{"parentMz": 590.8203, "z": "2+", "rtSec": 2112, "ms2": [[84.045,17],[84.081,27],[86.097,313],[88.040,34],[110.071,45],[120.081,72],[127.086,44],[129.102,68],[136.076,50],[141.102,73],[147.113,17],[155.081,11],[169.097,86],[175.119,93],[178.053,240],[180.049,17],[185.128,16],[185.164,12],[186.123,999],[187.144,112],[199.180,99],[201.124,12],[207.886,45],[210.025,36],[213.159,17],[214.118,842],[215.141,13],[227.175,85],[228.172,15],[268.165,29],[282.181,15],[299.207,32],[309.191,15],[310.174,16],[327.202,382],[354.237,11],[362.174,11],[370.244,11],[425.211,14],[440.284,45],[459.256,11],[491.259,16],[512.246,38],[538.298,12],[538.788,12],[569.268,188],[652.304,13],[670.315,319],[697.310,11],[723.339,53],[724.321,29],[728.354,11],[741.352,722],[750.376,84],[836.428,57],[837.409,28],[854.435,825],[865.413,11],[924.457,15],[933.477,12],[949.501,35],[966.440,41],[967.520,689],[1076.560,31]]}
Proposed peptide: NVILATGSYSR
Confidence: 0.99
Other contenders: none
Elemental formula: C51H85N15O17 | Theoretical neutral mass: 1179.6248 Da | Precursor mass error: +1.1 ppm | Matched intensity: 82% | Cleavages seen: 8 of 10 | Organism: Amycolatopsis mediterranei | Measured neutral mass: 1179.626 Da | Residues the ladder does not order: N1-V2, Y9-S10
Peak identities: L/I immonium (86.097), Y immonium (136.076), y1 (175.119), LA internal (185.128), VI-CO internal (185.164), a2 (186.123), IL-CO internal (199.180), VI internal (213.159), b2 (214.118), IL internal (227.175), a3 (299.207), b3-H2O (309.191), b3-NH3 (310.174), b3 (327.202), y7-H2O^2+ (362.174), y3 (425.211), b4 (440.284), y4 (512.246), y5 (569.268), y6-H2O (652.304), y6 (670.315), y7-H2O (723.339), y7-NH3 (724.321), y7 (741.352), y8-H2O (836.428), y8-NH3 (837.409), y8 (854.435), y9-H2O (949.501), y9 (967.520)

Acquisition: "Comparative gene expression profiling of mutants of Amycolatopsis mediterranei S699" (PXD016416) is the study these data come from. The sample was sourced from Amycolatopsis mediterranei S699. Experimental condition: material: cells. Cleavage enzyme: trypsin. Acquisition was done on Q Exactive.